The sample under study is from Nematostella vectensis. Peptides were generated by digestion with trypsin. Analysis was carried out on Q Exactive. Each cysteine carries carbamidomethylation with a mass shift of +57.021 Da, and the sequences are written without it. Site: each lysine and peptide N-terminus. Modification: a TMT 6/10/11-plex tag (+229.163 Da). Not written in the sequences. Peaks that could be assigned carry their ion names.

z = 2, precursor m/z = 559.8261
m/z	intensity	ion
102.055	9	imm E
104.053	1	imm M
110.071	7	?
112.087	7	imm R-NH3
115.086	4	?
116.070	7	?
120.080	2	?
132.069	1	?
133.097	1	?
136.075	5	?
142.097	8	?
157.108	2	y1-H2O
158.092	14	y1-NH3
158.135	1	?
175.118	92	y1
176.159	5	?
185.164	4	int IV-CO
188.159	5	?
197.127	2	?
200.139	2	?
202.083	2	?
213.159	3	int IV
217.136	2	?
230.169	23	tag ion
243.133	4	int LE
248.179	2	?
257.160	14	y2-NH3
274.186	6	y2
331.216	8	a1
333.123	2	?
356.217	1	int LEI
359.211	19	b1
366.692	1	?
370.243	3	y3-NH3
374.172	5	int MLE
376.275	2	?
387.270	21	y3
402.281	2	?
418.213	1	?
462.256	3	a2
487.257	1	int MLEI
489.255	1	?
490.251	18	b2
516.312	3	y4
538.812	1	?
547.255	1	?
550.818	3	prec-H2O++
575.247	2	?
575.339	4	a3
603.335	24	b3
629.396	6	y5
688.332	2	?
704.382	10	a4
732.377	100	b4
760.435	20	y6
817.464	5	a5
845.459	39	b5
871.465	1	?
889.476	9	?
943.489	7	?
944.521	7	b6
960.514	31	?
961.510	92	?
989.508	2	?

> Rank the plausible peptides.
EMLEIVR, 99%